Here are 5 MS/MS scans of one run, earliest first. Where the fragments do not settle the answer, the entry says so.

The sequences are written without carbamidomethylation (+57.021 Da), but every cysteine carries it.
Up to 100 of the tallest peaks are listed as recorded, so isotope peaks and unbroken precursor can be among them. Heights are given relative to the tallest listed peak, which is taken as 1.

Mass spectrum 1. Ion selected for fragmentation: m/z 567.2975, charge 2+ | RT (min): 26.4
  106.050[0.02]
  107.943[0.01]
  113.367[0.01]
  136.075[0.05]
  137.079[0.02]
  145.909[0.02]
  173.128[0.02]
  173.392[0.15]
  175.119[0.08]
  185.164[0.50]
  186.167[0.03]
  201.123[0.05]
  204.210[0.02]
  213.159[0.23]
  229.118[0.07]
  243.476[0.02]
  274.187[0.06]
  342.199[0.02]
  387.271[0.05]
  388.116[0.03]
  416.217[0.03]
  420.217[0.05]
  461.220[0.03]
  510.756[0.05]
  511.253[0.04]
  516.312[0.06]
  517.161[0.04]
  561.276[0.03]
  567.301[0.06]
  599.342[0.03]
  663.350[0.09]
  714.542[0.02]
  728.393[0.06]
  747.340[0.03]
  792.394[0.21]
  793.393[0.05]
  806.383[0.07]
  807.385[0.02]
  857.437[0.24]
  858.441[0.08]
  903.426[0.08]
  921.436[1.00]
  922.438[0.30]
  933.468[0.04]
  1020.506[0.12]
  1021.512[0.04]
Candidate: LVEEM[+15.9949]ELVR
Confidence: 99%
Precursor mass error: +0.6 ppm
Intensity explained: 82%
Fragment assignments:
175.12	y1
185.16	a2
186.17	a2+i
201.12	internal VE-28
213.16	b2
229.12	internal VE
274.19	y2
342.20	b3
387.27	y3
461.22	y7^2
510.76	y8^2
511.25	y8^2+i
516.31	y4
663.35	y5
728.39	y6-64
792.39	y6
793.39	y6+i
857.44	y7-64
858.44	y7-64+i
903.43	y7-18
921.44	y7
922.44	y7+i
1020.51	y8
1021.51	y8+i

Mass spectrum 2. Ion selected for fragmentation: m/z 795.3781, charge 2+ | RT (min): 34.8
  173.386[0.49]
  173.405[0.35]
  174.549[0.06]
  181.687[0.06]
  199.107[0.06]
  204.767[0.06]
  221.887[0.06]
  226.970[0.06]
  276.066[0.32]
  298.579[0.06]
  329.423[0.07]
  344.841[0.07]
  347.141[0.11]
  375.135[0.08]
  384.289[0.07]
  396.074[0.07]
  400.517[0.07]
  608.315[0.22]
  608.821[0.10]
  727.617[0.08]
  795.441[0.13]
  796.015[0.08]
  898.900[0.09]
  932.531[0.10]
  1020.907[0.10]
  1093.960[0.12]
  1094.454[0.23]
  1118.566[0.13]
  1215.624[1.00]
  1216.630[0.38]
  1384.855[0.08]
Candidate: CDVPGEELLTTAER
Confidence: 60%
Fragment assignments:
276.07	b2
347.14	a3
375.14	b3
608.32	y11^2
608.82	y11^2+i
1118.57	y10
1215.62	y11
1216.63	y11+i

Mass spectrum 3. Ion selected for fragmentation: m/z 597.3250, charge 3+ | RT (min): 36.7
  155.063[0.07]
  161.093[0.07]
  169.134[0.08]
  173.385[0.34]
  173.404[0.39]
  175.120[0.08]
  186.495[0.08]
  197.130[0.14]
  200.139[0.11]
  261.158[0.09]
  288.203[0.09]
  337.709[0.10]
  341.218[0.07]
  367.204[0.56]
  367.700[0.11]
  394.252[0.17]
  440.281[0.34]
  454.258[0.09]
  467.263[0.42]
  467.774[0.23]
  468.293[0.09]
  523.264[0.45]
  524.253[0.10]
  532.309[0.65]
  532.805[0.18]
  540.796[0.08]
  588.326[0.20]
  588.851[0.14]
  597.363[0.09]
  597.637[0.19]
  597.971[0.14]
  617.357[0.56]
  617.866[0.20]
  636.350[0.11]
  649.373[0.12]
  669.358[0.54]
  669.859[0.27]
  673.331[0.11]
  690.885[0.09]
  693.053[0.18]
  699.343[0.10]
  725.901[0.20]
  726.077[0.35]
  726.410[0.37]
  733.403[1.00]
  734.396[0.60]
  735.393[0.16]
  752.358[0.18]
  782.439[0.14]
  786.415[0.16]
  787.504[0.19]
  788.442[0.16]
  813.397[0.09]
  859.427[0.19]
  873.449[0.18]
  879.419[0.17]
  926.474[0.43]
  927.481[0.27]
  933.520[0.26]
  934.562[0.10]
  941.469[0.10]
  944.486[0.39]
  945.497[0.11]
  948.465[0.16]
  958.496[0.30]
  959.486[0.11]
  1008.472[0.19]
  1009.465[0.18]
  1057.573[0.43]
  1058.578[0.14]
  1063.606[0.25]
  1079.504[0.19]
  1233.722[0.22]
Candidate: STYLHAISALPLYGQR
Confidence: 99%
Precursor mass error: +0.5 ppm
Intensity explained: 28%
Fragment assignments:
161.09	a2
175.12	y1
367.20	y6^2
523.26	y4
636.35	y5
673.33	b6
733.40	y6
786.42	b7
873.45	b8
926.47	b9-18
927.48	b9-18+i
944.49	b9
945.50	b9+i
1057.57	b10
1058.58	b10+i

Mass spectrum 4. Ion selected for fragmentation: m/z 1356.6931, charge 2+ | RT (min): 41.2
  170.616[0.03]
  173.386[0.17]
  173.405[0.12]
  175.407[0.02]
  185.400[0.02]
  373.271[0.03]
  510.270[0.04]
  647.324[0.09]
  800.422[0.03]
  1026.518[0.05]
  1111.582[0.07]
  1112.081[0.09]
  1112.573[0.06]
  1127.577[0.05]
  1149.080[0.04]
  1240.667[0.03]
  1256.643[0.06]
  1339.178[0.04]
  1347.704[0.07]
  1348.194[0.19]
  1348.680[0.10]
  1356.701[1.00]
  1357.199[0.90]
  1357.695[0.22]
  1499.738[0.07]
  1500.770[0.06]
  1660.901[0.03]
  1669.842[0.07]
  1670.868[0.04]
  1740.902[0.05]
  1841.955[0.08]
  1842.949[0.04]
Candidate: SIGGTVNEITAAVCVLTHNKPGSVCK
Confidence: 90%
Precursor mass error: -0.7 ppm
Intensity explained: 76%
Fragment assignments:
647.32	y6
1026.52	y9
1127.58	y10
1149.08	y21^2
1240.67	y11
1256.64	y24^2
1347.70	parent-18^2
1348.19	parent-17^2
1356.70	parent^2
1357.20	parent^2+i
1357.70	parent^2+2i
1499.74	y13
1669.84	y15
1740.90	y16
1841.96	y17
1842.95	y17+i

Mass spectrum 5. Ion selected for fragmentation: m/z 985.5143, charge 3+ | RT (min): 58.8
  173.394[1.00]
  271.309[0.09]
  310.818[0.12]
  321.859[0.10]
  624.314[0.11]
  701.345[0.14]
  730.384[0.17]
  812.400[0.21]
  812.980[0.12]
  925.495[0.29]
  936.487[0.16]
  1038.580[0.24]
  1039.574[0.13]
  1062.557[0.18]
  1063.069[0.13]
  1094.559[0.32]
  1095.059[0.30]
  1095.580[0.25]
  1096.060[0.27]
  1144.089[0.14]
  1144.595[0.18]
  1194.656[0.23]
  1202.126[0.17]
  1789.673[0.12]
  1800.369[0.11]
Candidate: LNHEIEVTPDVLAEEAGVLLQSFFQR
Confidence: 60%
Fragment assignments:
624.31	b11^2
812.40	y6
925.50	y7
936.49	b8
1038.58	y8
1194.66	y10

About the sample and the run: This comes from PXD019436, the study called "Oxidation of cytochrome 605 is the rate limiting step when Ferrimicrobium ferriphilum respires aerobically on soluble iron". Taxonomy: Ferrimicrobium acidiphilum DSM 19497. Conditions of this sample: run type: fraction series; strain: DSM 19497; material: cells; fraction: basic reverse phase fraction 04. Enzymatic digestion was performed using trypsin. Acquired on Orbitrap Fusion with HCD.